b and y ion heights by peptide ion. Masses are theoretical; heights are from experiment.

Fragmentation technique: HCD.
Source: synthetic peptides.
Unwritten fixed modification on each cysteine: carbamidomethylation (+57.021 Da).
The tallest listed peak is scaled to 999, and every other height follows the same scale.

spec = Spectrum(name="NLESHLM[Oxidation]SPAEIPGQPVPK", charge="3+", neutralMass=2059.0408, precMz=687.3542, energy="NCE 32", mass=[147.113, 228.134, 244.166, 357.177, 361.713, 418.255, 440.287, 464.713, 513.240, 548.758, 581.268, 613.280, 625.367, 694.352, 722.420, 835.504, 841.387, 916.964, 928.419, 964.546, 1035.583, 1096.509, 1225.552, 1338.636], rel_int=[50, 80, 220, 30, 360, 10, 140, 30, 50, 50, 50, 60, 80, 60, 999, 60, 110, 20, 200, 40, 10, 80, 260, 50], assignment=["y1", "b2", "y2", "b3", "y7^2+", "y8^2+", "y4", "b8^2+", "b9^2+", "b10^2+", "b5", "b11^2+", "y6", "b6", "y7", "y8", "b7", "y17^2+", "b8", "y9", "y10", "b10", "b11", "b12"])

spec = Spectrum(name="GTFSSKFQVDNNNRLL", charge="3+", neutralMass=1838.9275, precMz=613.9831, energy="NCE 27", mass=[132.102, 159.076, 245.186, 306.145, 372.212, 393.177, 401.287, 429.725, 442.219, 479.259, 491.753, 515.330, 608.304, 616.823, 629.373, 680.870, 724.386, 743.416, 755.372, 767.902, 798.382, 841.436, 854.924, 858.443, 883.431, 957.511, 982.499, 1085.570, 1097.526, 1232.638], rel_int=[239, 462, 119, 30, 30, 60, 89, 30, 60, 30, 75, 209, 328, 30, 253, 179, 418, 447, 75, 999, 89, 954, 60, 626, 164, 239, 149, 134, 30, 149], assignment=["y1", "b2", "y2", "b3", "y6^2+", "b4", "y3", "y7^2+", "b8^2+", "y8^2+", "b9^2+", "y4", "b6", "y10^2+", "y5", "y11^2+", "y12^2+", "y6", "b7", "y13^2+", "b14^2+", "y14^2+", "b15^2+", "y7", "b8", "y8", "b9", "y9", "b10", "y10"])

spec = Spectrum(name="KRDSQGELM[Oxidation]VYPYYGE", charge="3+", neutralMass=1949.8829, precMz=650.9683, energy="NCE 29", mass=[148.060, 205.082, 368.145, 401.196, 457.738, 531.256, 580.790, 615.321, 628.261, 662.322, 672.342, 710.848, 792.380, 801.385, 873.911, 902.422, 914.469, 1061.504, 1160.573, 1323.636], rel_int=[679, 999, 240, 20, 30, 220, 370, 30, 90, 619, 20, 280, 599, 40, 180, 60, 30, 50, 50, 70], assignment=["y1", "y2", "y3", "b7^2+", "b8^2+", "b9^2+", "b10^2+", "b5", "y5", "b11^2+", "b6", "b12^2+", "b13^2+", "b7", "b14^2+", "b15^2+", "b8", "b9", "b10", "b11"])

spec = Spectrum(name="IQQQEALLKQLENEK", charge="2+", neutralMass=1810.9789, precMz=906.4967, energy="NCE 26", mass=[242.150, 390.198, 760.384, 785.925, 849.955, 888.479, 1001.563, 1114.647, 1185.684], rel_int=[333, 333, 333, 999, 333, 666, 333, 333, 333], assignment=["b2", "y3", "y6", "y13^2+", "y14^2+", "y7", "y8", "y9", "y10"])

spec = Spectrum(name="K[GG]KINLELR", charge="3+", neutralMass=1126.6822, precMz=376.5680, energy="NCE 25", mass=[175.119, 265.668, 288.203, 322.690, 379.232, 417.246, 443.279, 484.324, 530.330, 598.367, 644.373, 711.451, 757.457, 885.552], rel_int=[110, 120, 789, 30, 30, 999, 290, 60, 490, 40, 310, 20, 500, 170], assignment=["y1", "y4^2+", "y2", "y5^2+", "y6^2+", "y3", "y7^2+", "b3", "y4", "b4", "y5", "b5", "y6", "y7"])